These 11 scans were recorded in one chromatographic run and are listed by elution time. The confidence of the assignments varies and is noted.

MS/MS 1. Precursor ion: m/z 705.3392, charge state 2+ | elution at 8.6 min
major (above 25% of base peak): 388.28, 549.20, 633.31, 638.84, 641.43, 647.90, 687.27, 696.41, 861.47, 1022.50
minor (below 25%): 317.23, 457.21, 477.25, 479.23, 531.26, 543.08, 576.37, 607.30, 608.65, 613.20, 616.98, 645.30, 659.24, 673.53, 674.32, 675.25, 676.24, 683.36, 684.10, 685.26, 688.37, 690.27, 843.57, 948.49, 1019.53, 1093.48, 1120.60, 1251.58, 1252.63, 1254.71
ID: (tmt)-SAPSSSDSATRD, confident
Modified residues: a TMT 6/10/11-plex tag on the N-terminus
Precursor mass error: +0.4 ppm
Labelled peaks: 861.47 is b7; 549.20 is y5; 638.84 is b11++; 1022.50 is y10; 696.41 is p-H2O++; 388.28 is b2; 641.43 is b5-H2O; 1093.48 is y11; 659.24 is b5; 317.23 is b1; 457.21 is a3; 1019.53 is b9; 1120.60 is b10; 948.49 is b8; 531.26 is y5-H2O

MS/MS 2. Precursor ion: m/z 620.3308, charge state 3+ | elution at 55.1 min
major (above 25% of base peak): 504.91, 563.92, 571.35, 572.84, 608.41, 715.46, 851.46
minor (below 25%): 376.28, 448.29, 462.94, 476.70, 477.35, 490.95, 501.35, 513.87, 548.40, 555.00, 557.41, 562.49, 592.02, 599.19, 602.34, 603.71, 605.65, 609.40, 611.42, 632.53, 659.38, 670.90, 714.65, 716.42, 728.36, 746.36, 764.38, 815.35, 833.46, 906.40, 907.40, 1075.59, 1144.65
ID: none found

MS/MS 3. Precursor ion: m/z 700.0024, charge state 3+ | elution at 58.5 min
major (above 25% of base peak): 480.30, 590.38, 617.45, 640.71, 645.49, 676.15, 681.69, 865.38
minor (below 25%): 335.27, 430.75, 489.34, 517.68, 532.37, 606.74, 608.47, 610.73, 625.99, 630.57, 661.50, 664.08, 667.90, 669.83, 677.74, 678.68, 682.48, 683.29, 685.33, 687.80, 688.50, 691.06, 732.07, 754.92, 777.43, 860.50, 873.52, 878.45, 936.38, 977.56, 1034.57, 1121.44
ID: (tmt)-SPYTVTVGQAC(cam)N(deam)PSAC(cam)R, confident
Modified residues: a TMT 6/10/11-plex tag on the N-terminus, carbamidomethylation on C11, deamidation on N12 and carbamidomethylation on C16
Precursor mass error: +1.5 ppm
Labelled peaks: 617.45 is b10++; 865.38 is y7; 590.38 is y5; 777.43 is b5; 977.56 is b7; 936.38 is y8; 1121.44 is y10; 873.52 is b15-H2O++; 608.47 is b10-H2O++; 688.50 is b11-H2O++; 489.34 is b7++; 335.27 is y2; 610.73 is y11++; 860.50 is b6-H2O; 878.45 is b6; 517.68 is b8++; 661.50 is y12++; 1034.57 is b8; 754.92 is b12++

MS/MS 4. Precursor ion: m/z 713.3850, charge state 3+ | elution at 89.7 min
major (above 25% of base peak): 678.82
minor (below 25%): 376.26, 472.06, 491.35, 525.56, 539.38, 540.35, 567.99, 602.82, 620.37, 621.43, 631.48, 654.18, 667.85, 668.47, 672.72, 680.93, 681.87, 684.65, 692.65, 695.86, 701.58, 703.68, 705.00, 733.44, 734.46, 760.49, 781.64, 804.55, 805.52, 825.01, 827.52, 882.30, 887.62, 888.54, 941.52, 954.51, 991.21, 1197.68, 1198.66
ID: (tmt)-ELPEQ(deam)LQEHAIEDK(tmt), fairly confident; or (tmt)-ELPEQLQ(deam)EHAIEDK(tmt), doubtful
Modified residues: a TMT 6/10/11-plex tag on the N-terminus, deamidation on Q5 and a TMT 6/10/11-plex tag on K14
Precursor mass error: +1.1 ppm
Labelled peaks (first sequence): 703.68 is b10++; 733.44 is y4; 804.55 is y5; 620.37 is y3; 376.26 is y1; 1198.66 is y8; 734.46 is y4 iso1; 805.52 is y5 iso1; 827.52 is b5; 1197.68 is b8; 667.85 is b9++; 941.52 is y6; 621.43 is y3 iso1; 491.35 is y2

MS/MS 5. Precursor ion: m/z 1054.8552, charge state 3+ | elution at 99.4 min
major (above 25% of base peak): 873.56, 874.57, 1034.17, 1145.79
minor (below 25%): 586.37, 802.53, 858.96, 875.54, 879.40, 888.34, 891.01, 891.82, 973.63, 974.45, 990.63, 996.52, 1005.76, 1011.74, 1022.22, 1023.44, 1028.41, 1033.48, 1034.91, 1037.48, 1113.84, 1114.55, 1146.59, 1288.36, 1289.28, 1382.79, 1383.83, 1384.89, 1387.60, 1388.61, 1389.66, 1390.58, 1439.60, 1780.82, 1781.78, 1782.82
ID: (tmt)-VSAVSAEPPTTLPGTHPGLSETTNPM(ox)GHM at M+1, doubtful; or (tmt)-VSAVSAEPPTTLPGTHPGLSETTN(deam)PM(ox)GHM, doubtful; or (tmt)-VSAVSAEPPTTLPGTHPGLSETTNPMGHM(ox) at M+1, doubtful
Labelled peaks (first sequence): 873.56 is b7; 874.57 is b7 iso1; 888.34 is b16++; 586.37 is b4; 1033.48 is y9; 1387.60 is y13; 1382.79 is b12

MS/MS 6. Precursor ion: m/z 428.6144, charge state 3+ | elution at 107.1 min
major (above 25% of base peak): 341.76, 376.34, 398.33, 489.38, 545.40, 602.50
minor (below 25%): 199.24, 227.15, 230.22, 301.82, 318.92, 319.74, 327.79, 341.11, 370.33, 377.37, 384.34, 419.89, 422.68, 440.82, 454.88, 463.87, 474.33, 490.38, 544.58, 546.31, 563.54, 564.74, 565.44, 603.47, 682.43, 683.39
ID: QRIFHLLK(tmt), fairly confident
Modified residues: a TMT 6/10/11-plex tag on K8
Precursor mass error: +10.7 ppm
Labelled peaks: 341.76 is b5++; 489.38 is y2; 398.33 is b3 or b6++; 376.34 is y1; 545.40 is b4; 602.50 is y3; 682.43 is b5; 454.88 is b7++; 422.68 is p-H2O+++; 490.38 is y2 iso1; 546.31 is b4 iso1; 603.47 is y3 iso1; 301.82 is y3++; 377.37 is y1 iso1; 683.39 is b5 iso1

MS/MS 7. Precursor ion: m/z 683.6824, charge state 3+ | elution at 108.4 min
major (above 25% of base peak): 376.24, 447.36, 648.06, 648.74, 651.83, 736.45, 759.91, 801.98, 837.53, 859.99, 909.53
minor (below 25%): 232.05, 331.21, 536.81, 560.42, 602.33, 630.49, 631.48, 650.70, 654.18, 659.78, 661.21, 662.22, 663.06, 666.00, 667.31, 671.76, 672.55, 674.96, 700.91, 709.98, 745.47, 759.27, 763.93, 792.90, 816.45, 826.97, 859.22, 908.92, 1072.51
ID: NPDGSLSQAAMMQSALAK(tmt), fairly confident
Modified residues: a TMT 6/10/11-plex tag on K18
Precursor mass error: +1.0 ppm
Labelled peaks: 801.98 is b16++; 736.45 is b15-H2O++; 837.53 is b17++; 447.36 is y2; 376.24 is y1; 560.42 is y3; 745.47 is b15++; 631.48 is y4; 700.91 is b14-H2O++; 709.98 is b14++; 1072.51 is b11; 536.81 is b11++; 602.33 is b12++; 792.90 is b16-H2O++; 654.18 is b7-NH3

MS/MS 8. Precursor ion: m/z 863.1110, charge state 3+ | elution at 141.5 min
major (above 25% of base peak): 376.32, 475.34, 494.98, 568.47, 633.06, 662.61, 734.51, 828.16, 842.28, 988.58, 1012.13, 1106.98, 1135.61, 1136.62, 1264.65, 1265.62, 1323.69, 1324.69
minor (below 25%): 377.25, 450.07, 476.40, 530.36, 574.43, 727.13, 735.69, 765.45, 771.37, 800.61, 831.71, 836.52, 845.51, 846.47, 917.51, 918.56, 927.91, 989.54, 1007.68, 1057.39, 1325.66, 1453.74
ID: (tmt)-NSVTGGTAAFEPS(fo)VDYC(cam)VVK(tmt), fairly confident
Modified residues: a TMT 6/10/11-plex tag on the N-terminus, formylation on S13, carbamidomethylation on C17 and a TMT 6/10/11-plex tag on K20
Precursor mass error: +2.7 ppm
Labelled peaks: 662.61 is y9++; 1106.98 is b19++; 1264.65 is b11; 376.32 is y1; 1323.69 is y9; 1324.69 is y9 iso1; 494.98 is b9++; 475.34 is y2; 988.58 is b9; 568.47 is b10++; 1135.61 is b10; 734.51 is y4; 633.06 is b11++; 917.51 is b8; 989.54 is b9 iso1; 727.13 is y10++; 1057.39 is b18++; 574.43 is y3; 846.47 is b7; 800.61 is y11++; 918.56 is b8 iso1; 530.36 is b3; 1007.68 is b17++; 377.25 is y1 iso1; 927.91 is b16++; 476.40 is y2 iso1

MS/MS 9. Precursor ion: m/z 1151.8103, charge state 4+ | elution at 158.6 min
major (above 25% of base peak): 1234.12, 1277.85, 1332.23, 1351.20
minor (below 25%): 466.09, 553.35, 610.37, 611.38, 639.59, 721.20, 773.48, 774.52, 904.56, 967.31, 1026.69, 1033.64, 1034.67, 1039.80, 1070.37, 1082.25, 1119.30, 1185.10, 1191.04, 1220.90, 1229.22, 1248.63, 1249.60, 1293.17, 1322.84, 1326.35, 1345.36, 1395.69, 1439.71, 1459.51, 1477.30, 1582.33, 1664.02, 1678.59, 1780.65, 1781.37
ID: (tmt)-LPPQQHIYAYPQQMHTPPVQSSSAC(cam)MFSQEMYGPPALR at M+2, leaning
Labelled peaks: 1277.85 is b9; 610.37 is y6; 553.35 is y5; 773.48 is y7; 1119.30 is b27+++; 639.59 is b9++; 1248.63 is y11; 1082.25 is b16++; 1249.60 is y11 iso1; 1220.90 is y22++; 1033.64 is y9; 904.56 is y8; 721.20 is b10++; 1395.69 is y12; 1780.65 is y31++; 611.38 is y6 iso1; 1034.67 is y9 iso1; 774.52 is y7 iso1; 466.09 is b6++

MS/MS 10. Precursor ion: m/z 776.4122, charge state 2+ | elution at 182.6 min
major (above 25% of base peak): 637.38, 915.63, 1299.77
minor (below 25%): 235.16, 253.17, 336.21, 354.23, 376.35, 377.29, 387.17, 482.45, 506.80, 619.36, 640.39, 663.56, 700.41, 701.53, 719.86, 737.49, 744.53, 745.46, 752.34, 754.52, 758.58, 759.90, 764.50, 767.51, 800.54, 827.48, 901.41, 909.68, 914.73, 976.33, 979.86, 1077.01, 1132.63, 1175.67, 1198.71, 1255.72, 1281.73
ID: (tmt)-FPNLVDPWTPH, confident
Modified residues: a TMT 6/10/11-plex tag on the N-terminus
Precursor mass error: +0.9 ppm
Labelled peaks: 915.63 is b6; 637.38 is y5; 1299.77 is b9; 1281.73 is b9-H2O; 253.17 is y2; 619.36 is y5-H2O; 767.51 is p-H2O++; 800.54 is b5; 235.16 is y2-H2O; 1198.71 is b8; 1175.67 is y10; 377.29 is b1; 752.34 is y6; 336.21 is y3-H2O; 354.23 is y3

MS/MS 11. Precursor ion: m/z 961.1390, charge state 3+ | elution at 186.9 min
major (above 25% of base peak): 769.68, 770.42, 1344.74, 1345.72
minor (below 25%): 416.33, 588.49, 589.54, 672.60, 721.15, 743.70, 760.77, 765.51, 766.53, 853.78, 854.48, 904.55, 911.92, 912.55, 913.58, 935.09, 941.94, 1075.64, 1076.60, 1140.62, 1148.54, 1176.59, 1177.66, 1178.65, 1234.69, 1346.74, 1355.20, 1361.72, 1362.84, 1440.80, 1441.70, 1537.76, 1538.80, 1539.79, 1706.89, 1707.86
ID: (tmt)-GFAPYFYTPAPPGFGPEHMGDLQR, fairly confident
Modified residues: a TMT 6/10/11-plex tag on the N-terminus
Precursor mass error: +1.9 ppm
Labelled peaks: 769.68 is y14++; 1344.74 is b10; 853.78 is y16++; 1538.80 is b12; 1176.59 is b8; 912.55 is b6; 765.51 is b5; 1539.79 is b12 iso1; 1537.76 is y14; 1441.70 is b11; 1075.64 is b7; 766.53 is b5 iso1; 672.60 is y12++; 1440.80 is y13; 588.49 is y5; 1076.60 is b7 iso1; 1148.54 is a8; 721.15 is y13++; 1140.62 is y20++

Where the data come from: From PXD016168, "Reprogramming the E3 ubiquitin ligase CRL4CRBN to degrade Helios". Source organism: Homo sapiens. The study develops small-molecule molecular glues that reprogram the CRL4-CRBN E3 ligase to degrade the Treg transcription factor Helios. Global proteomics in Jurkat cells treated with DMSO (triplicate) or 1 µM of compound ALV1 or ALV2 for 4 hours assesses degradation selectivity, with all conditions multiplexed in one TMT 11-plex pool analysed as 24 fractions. Recorded for this sample: run type: fraction series; strain: Jurkat; material: cells; health: T-cell acute lymphoblastic leukemia cell line; time: 4 hours; tmt channels: vehicle (DMSO) x3, ALV1 1 µM, ALV2 1 µM; fraction: 8. Digestion was done with trypsin. Acquisition details: instrument Orbitrap Fusion Lumos, fragmentation CID. Fragments were measured at unit resolution, so match them within 0.5 m/z.